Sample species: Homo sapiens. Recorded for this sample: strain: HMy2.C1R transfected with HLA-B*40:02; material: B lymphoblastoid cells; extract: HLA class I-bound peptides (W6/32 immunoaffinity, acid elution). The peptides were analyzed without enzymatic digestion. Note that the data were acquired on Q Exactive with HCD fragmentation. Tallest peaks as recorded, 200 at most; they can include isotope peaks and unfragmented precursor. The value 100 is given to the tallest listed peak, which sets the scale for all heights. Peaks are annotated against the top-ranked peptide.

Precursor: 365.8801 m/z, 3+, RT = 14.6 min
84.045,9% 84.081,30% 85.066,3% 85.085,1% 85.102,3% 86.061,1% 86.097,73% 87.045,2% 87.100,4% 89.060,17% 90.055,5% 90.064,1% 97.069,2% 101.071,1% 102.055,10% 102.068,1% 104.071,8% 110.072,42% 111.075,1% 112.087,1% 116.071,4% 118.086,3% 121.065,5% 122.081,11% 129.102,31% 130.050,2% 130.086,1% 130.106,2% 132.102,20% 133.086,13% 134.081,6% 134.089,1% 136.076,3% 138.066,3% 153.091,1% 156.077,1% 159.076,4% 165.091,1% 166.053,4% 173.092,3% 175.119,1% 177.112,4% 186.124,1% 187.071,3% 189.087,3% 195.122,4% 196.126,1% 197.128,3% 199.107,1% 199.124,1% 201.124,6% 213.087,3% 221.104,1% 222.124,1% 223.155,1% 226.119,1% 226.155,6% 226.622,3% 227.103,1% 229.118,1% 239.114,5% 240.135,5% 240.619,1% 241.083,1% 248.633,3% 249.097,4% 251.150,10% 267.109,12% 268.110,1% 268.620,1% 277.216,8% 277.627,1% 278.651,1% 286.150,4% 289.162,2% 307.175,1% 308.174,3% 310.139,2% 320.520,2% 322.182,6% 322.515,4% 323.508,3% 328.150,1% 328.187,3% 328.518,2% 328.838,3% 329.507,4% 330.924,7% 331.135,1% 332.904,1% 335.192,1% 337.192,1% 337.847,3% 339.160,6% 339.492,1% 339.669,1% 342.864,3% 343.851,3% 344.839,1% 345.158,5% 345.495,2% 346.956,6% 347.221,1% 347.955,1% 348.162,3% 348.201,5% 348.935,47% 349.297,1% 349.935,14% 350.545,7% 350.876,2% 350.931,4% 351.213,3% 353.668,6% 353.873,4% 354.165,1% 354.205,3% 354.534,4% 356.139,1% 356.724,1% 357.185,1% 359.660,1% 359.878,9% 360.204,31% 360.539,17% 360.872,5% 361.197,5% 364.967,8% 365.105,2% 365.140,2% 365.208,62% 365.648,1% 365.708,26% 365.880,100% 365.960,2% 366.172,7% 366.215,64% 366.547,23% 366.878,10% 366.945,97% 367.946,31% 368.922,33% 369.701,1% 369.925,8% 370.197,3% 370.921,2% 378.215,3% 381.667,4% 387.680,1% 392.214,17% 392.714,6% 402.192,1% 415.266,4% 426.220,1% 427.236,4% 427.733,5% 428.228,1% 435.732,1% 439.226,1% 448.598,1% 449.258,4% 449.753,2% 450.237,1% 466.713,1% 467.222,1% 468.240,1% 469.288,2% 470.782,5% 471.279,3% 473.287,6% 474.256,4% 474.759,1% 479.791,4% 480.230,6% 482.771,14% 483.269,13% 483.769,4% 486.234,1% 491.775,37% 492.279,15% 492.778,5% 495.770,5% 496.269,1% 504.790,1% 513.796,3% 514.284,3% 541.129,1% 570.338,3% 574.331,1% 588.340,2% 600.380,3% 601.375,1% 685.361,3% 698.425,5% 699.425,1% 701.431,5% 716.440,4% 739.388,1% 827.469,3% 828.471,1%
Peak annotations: 132.102 is y1+, 600.380 is y5+, 701.431 is y6+, 415.266 is y7++, 479.791 is y8++, 267.109 is b2+, 248.633 is b4++, 739.388 is b6+, 370.197 is b6++, 482.771 is b8++, 470.782 is y8-H2O++, 249.097 is b2-H2O+, 474.256 is b8-NH3++, 239.114 is a2+, 359.878 is precursor-H2O+++, 360.204 is precursor-NH3+++, 365.880 is precursor+++, 469.288 is internal-SRPK, 473.287 is internal-KTSR, 84.045 is imm. E-H2O, 84.081 is imm. K-NH3, 86.097 is imm. L/I, 102.055 is imm. E, 110.072 is imm. H, 112.087 is imm. R-NH3, 85.085 is imm. K-NH3 M+1, 87.100 is imm. L/I M+1, 111.075 is imm. H M+1, 268.110 is b2+ M+1, 360.539 is precursor-NH3+++ M+1, 360.872 is precursor-NH3+++ M+2, 366.215 is precursor+++ M+1, 366.547 is precursor+++ M+2, 366.878 is precursor+++ M+3, 471.279 is y8-H2O++ M+1, 474.759 is b8-NH3++ M+1, 483.269 is b8++ M+1, 483.769 is b8++ M+2
Candidates, best first: {"HEKTSRPKL": "99%"}
Modifications: none
Molecular formula: C47H82N16O14
Theoretical neutral mass: 1094.6196 Da
Mass error: -1.1 ppm
Cleavages seen: 6 of 8
Taxon: Homo sapiens
Precursor neutral mass: 1094.618 Da
Order not fixed by the main ion series: S5-R6, P7-K8